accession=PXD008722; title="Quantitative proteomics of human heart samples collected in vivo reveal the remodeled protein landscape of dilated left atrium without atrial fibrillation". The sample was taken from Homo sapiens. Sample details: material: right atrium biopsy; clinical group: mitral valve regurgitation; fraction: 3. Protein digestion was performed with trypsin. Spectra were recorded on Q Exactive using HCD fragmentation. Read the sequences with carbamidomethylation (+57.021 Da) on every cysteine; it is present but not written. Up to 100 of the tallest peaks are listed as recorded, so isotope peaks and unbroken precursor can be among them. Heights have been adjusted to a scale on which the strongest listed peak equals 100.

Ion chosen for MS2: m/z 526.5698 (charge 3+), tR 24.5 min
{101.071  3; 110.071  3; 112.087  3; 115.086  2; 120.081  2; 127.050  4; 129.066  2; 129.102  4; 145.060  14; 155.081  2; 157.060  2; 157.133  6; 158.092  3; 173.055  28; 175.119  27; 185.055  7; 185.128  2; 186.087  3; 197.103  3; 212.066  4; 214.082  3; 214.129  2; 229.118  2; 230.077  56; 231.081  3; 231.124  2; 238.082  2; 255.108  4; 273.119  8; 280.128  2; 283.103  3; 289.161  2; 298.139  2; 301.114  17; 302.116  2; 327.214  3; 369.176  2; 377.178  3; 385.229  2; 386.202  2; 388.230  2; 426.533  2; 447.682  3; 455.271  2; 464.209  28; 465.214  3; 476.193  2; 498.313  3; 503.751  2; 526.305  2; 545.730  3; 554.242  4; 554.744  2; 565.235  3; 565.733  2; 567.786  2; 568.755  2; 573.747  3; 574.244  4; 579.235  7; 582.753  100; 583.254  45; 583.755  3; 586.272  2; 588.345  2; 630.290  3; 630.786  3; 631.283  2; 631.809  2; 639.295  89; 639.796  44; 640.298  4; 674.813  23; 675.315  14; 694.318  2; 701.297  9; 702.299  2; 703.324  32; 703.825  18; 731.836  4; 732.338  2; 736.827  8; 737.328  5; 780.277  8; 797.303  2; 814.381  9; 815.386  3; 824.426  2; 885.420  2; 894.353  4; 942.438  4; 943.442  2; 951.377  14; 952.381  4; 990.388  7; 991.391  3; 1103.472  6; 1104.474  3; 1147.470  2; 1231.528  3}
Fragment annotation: y(1)+ 175.12 | y(3)+ 377.18 | y(4)+ 464.21 | y(5)+ 579.24 | y(6)+ 797.30 | y(7)+ 894.35 | y(7)++ 447.68 | y(8)+ 951.38 | y(8)++ 476.19 | y(9)++ 554.24 | y(10)++ 582.75 | y(11)++ 639.30 | y(12)++ 674.81 | y(13)++ 703.32 | y(14)++ 731.84 | b(2)+ 173.06 | b(3)+ 230.08 | b(4)+ 301.11 | y(1)-NH3+ 158.09 | y(2)-NH3+ 273.12 | y(6)-NH3+ 780.28 | y(9)-NH3++ 545.73 | y(10)-NH3+ 1147.47 | y(10)-H2O++ 573.75 | y(10)-NH3++ 574.24 | y(11)-H2O++ 630.29 | y(13)-H2O++ 694.32 | b(3)-H2O+ 212.07 | b(4)-H2O+ 283.10 | a(2)+ 145.06 | int GA-CO 101.07 | int GA 129.07 | int GP 155.08 | int AL-CO 157.13 | int AL 185.13 | int GGA 186.09 | int GR 214.13 | int LGR 327.21 | immonium R-NH3 112.09 | b(3)+ iso1 231.08 | b(4)+ iso1 302.12 | y(4)+ iso1 465.21 | y(9)++ iso1 554.74 | y(10)++ iso1 583.25 | y(10)++ iso2 583.76 | y(11)-H2O++ iso1 630.79 | y(11)-H2O++ iso2 631.28 | y(11)++ iso1 639.80 | y(11)++ iso2 640.30 | y(12)++ iso1 675.32 | y(13)++ iso1 703.83 | y(14)++ iso1 732.34 | y(8)+ iso1 952.38
Putative peptide: DGGALGRGPW[+31.9898]DSSDR (probable)
Modified residues: dioxidation on W10
Formula: C63H96N22O26
Calculated monoisotopic mass: 1576.6866 Da
Share of listed intensity explained: 83%
From protein: Natriuretic peptides A (NPPA, P01160)
Location: 93-107
Taxon: Homo sapiens
Precursor neutral mass: 1576.688 Da
Residues the ladder does not order: S13-D14